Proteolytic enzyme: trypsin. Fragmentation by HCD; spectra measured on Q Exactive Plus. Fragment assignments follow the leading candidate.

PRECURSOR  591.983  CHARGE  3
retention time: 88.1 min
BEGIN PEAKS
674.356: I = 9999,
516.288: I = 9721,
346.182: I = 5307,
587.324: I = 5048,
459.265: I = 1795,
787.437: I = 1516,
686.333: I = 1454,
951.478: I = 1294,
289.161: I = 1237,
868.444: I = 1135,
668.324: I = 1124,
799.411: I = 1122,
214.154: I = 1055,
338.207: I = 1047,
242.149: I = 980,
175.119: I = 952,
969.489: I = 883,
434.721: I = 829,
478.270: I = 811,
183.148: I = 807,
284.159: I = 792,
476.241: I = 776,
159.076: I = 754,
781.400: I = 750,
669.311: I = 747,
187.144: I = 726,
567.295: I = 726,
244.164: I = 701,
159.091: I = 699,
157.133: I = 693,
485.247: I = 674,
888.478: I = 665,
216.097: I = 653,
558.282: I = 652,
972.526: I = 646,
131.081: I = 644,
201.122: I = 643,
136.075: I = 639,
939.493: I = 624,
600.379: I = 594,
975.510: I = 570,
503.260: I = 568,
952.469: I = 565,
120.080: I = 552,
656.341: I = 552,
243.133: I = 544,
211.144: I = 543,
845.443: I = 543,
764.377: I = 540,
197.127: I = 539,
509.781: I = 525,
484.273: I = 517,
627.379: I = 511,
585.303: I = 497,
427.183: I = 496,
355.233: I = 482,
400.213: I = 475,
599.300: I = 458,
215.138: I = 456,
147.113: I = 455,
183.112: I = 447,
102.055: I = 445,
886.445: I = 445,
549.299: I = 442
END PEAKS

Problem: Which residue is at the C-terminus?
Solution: That is arginine (R).

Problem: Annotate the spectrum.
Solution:
| m/z | ion |
|---|---|
| 175.119 | y1 |
| 289.161 | y3 |
| 346.182 | y4 |
| 459.265 | y5 |
| 516.288 | y6 |
| 587.324 | y7 |
| 674.356 | y8 |
| 787.437 | y9 |
| 888.478 | y10 |
| 975.510 | y11 |
| 549.299 | y17+++ |
| 242.149 | b2 |
| 355.233 | b3 |
| 484.273 | b4 |
| 599.300 | b5 |
| 686.333 | b6 |
| 799.411 | b7 |
| 886.445 | b8 |
| 656.341 | y8-H2O |
| 338.207 | b3-NH3 |
| 668.324 | b6-H2O |
| 669.311 | b6-NH3 |
| 781.400 | b7-H2O |
| 868.444 | b8-H2O |
| 969.489 | b9-H2O |
| 214.154 | a2 |
| 131.081 | int SA-CO |
| 159.076 | int SA |
| 183.112 | int SL-H2O |
| 187.144 | int TL-CO |
| 197.127 | int TL-H2O |
| 201.122 | int SL |
| 215.138 | int TL |
| 216.097 | int SAG |
| 243.133 | int LE |
| 102.055 | imm E |

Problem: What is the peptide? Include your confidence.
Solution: QLLEDSLSTLSAGLGGGR
Estimated confidence: firm
Could also be: n/a